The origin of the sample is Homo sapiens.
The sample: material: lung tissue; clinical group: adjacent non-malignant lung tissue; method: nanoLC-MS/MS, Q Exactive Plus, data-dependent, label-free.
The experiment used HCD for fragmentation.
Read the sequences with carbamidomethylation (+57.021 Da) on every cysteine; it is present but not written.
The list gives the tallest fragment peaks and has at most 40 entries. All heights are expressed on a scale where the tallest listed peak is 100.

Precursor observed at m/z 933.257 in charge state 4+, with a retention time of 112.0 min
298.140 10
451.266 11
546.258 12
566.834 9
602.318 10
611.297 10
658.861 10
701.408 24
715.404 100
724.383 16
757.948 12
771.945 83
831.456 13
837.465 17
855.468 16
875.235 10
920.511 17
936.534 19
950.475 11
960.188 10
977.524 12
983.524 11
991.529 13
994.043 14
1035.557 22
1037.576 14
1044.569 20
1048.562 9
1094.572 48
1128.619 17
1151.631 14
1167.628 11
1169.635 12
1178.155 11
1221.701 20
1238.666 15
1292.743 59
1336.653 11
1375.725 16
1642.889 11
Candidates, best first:
1. LLSHCLLVTLAAHLPAEFTPAVHASLDKFLASVST	99%
Mods: only the fixed ones
Molecular formula: C171H273N43O48S
Explained intensity: 79%
Protein: Hemoglobin subunit alpha (HBA1, P69905)
Protein positions: 101-135
Taxon: Homo sapiens
Observed mass: 3728.999 Da
Order not shown by the fragments: L1-H4, L10-A11, P15-E17, P20-A21, S25-D27, K28-T35
Ion assignments:
715.404: b13^2+
771.945: b14^2+
1292.743: b12
1094.572: y21^2+
1035.557: b19-H2O^2+
1221.701: b11
1044.569: b19^2+
936.534: b8
920.511: b17^2+
837.465: b7
1128.619: b21^2+
724.383: b6
1375.725: y13
1238.666: y12
1037.576: b9
994.043: b18^2+
831.456: b23^3+
546.258: int. PAEFT
451.266: b4
1167.628: y11
1178.155: b22^2+
950.475: y9-NH3
1642.889: y16
611.297: b5
960.188: b27^3+
298.140: int. PAE
566.834: b10-H2O^2+